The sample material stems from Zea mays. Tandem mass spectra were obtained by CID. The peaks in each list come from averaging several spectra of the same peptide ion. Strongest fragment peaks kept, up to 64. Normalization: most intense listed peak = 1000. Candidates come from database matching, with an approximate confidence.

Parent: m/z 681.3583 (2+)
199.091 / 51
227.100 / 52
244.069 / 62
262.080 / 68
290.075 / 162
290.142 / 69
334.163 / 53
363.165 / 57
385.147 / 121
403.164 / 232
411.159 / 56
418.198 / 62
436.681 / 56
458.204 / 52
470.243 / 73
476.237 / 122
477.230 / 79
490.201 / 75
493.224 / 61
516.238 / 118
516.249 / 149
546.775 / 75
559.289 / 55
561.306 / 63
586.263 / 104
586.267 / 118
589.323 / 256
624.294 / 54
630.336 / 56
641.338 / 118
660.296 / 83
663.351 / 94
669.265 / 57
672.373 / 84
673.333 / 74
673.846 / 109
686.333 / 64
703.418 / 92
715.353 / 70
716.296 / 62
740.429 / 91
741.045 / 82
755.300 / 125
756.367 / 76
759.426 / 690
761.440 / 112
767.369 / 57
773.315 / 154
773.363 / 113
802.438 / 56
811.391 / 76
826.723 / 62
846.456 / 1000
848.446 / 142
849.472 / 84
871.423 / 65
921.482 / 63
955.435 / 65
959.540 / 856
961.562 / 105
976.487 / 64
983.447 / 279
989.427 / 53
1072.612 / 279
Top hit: EC(cam)ILSGLLSVDR
How sure: 99%
PTMs: carbamidomethylation on C2
Chemical formula: C57H100N16O20S
Calculated mass: 1360.7021 Da
Backbone bonds with an ion: 8 of 11
Peaks accounted for: [(262.08, "a2"), (290.08, "b2"), (290.14, "y2"), (385.15, "b3-H2O"), (403.16, "b3"), (476.24, "y4"), (516.25, "b4"), (589.32, "y5"), (660.30, "b6"), (759.43, "y7"), (773.36, "b7"), (846.46, "y8"), (959.54, "y9"), (1072.61, "y10")]